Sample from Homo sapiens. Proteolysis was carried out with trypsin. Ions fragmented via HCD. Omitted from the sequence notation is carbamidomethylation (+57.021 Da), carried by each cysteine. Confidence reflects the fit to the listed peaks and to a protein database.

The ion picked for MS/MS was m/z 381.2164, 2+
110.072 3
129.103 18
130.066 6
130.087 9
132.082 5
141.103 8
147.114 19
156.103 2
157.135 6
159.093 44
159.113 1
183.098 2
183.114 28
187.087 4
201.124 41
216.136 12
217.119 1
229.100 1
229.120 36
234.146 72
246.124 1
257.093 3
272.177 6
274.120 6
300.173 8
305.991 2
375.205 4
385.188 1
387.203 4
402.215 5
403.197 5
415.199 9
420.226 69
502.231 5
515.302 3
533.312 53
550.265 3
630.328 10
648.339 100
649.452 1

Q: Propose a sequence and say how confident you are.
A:
1. LDIWSK | 0.98

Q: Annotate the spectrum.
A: 147.11 is y1 +K, 234.15 is y2 +S, 420.23 is y3 +W, 533.31 is y4 +I, 648.34 is y5 +D, 229.12 is b2 +LD, 129.10 is y1-H2O, 130.09 is y1-NH3, 216.14 is y2-H2O, 217.12 is y2-NH3, 402.22 is y3-H2O, 403.20 is y3-NH3, 515.30 is y4-H2O, 630.33 is y5-H2O, 201.12 is a2, 246.12 is int WS-CO, 272.18 is int IW-CO, 274.12 is int WS, 300.17 is int IW, 387.20 is int IWS, 415.20 is int DIW, 502.23 is int DIWS, 159.09 is imm W

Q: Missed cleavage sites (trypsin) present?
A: No, none.

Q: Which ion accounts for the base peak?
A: m/z 648.339: y5, the last 5 residues (DIWSK), charge 1+.

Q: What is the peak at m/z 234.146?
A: The signal at m/z 234.146 corresponds to y2, namely the last 2 residues (SK), charge 1+.